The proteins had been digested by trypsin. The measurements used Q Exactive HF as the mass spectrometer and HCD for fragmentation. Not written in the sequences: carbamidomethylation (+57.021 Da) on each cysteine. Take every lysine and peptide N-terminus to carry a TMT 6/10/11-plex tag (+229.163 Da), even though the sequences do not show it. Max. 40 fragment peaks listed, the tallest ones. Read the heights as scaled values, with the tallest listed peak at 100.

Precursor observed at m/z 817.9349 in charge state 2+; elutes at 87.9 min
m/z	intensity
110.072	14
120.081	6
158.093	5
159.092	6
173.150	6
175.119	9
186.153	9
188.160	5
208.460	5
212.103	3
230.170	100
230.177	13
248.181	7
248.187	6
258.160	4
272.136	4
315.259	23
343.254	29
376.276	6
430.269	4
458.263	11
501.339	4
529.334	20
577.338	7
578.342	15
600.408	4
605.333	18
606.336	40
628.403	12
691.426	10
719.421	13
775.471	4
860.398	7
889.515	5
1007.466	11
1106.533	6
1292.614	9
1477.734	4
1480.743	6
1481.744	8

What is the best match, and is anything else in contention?
IWVFGGANQSGNR
Confidence: secure
Other contenders: nothing close

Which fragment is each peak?
120.081 (immonium F); 158.093 (y(1)-NH3); 159.092 (immonium W); 175.119 (y(1)); 230.170 (tag ion); 272.136 (y(2)-NH3); 315.259 (a(1)); 343.254 (b(1)); 501.339 (a(2)); 529.334 (b(2)); 600.408 (a(3)); 628.403 (b(3)); 775.471 (b(4)); 860.398 (y(9)); 889.515 (b(6)); 1007.466 (y(10)); 1106.533 (y(11)); 1292.614 (y(12))

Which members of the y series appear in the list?
y1, y9, y10, y11 and y12.

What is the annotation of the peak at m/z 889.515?
m/z 889.515 is b(6): the first 6 residues (IWVFGG), charge 1+.

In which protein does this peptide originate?
Rab9 effector protein with kelch motifs (RABEPK, Q7Z6M1), residues 101 to 113.

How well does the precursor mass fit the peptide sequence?
Theory gives m/z 817.9337; the error is then +1.5 ppm.